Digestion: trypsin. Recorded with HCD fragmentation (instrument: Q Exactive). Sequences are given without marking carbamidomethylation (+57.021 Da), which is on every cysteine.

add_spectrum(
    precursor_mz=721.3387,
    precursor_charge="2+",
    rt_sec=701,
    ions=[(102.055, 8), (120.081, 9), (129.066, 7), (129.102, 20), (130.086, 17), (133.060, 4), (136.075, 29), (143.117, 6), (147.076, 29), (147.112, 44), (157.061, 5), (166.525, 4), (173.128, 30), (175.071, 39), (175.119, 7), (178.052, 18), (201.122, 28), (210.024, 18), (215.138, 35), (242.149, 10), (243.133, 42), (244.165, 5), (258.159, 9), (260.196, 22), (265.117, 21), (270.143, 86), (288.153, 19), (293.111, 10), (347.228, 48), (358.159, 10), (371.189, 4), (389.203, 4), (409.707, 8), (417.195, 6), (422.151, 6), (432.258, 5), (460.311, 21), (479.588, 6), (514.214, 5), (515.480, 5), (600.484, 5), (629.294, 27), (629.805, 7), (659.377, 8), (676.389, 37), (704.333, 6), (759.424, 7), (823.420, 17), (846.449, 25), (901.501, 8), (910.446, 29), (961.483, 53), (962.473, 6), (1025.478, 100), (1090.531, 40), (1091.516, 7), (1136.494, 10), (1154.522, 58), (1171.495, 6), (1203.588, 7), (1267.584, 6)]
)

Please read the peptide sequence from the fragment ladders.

The 2+ precursor ion, m/z 721.3387, has neutral mass 1440.663 Da.

y series read C-terminus first; origin at water plus a proton (19.018):
y1 147.112: +128.094 = K
y2 260.196: +113.084 = L/I
y3 347.228: +87.032 = S
y4 460.311: +113.083 = L/I
y6 676.389: +216.078 = possibly D + T, or E + S (order not shown)
y7 823.420: +147.031 = M(+15.99)
y8 910.446: +87.026 = S
y9 1025.478: +115.032 = D
y10 1154.522: +129.044 = E
The last y ion falls 287.15 short of MH+, which corresponds to possibly M + R (order not shown)

Reading the b ions from the N-terminus, with a proton (1.007) as the start:
b2 175.071: +174.064 = tentatively S + S
b3 288.153: +113.082 = L/I
b4 417.195: +129.042 = E

Putting the steps together: <174.064>LEDSM[+15.9949]<216.078>LSLK. This is not a full sequence. L stands for leucine or isoleucine, which have the same mass.

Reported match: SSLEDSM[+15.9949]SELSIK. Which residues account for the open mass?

The gap of 174.064 is SS, calculated 174.064.
The gap of 216.078 is SE, calculated 216.075.
Total: 1440.665 Da calculated, 1440.663 Da from the precursor.

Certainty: very strong
Labelled peaks: 102.06 is E immonium, 129.10 is y1-H2O, 130.09 is y1-NH3, 147.08 is a2, 147.11 is y1, 157.06 is b2-H2O, 173.13 is SL-CO internal, 175.07 is b2, 201.12 is SL internal, 215.14 is LE-CO internal, 243.13 is LE internal, 260.20 is y2, 270.14 is b3-H2O, 288.15 is b3, 347.23 is y3, 358.16 is LED internal, 389.20 is a4, 417.20 is b4, 460.31 is y4, 514.21 is b5-H2O, 676.39 is y6, 759.42 is y7-CH4SO, 823.42 is y7, 846.45 is y8-CH4SO, 910.45 is y8, 961.48 is y9-CH4SO, 1025.48 is y9, 1154.52 is y10